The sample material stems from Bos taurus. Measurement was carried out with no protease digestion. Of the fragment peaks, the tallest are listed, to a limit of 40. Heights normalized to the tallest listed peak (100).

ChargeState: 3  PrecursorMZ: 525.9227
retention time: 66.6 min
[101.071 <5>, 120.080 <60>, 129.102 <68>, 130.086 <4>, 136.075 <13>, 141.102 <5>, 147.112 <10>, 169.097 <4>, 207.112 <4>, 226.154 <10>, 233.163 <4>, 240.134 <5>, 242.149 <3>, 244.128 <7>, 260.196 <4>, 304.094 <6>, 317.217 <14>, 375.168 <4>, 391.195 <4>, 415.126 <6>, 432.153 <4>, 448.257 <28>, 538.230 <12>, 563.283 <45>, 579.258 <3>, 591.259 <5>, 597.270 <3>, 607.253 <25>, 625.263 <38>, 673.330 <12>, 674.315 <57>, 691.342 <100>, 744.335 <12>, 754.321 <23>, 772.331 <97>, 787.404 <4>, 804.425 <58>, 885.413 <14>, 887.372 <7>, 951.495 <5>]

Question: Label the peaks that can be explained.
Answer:
y1 147.112
y2 260.196
y3 317.217
y4 448.257
y5 563.283
y6 691.342
y7 804.425
y8 951.495
b2 244.128
b3 375.168
b4 538.230
b5 625.263
b6 772.331
b7 885.413
y1-H2O 129.102
y1-NH3 130.086
y6-H2O 673.330
y6-NH3 674.315
y7-NH3 787.404
b5-H2O 607.253
b6-H2O 754.321
a5 597.270
a6 744.335
internal-LQ 242.149
internal-DMG 304.094
internal-QDMG 432.153
immonium Q 101.071
immonium F 120.080
immonium Y 136.075

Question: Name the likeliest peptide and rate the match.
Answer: KDMYSFLQDMGLK
Conf.: near certain
Competing matches: none

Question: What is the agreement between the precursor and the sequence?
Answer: m/z (calc) = 525.9230; error = -0.6 ppm.

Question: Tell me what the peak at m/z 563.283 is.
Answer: The peak at m/z 563.283 is the ion y5, which here means the last 5 residues (DMGLK), charge 1+.

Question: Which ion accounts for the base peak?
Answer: The identity of the m/z 691.342 peak is y6: the last 6 residues (QDMGLK), charge 1+.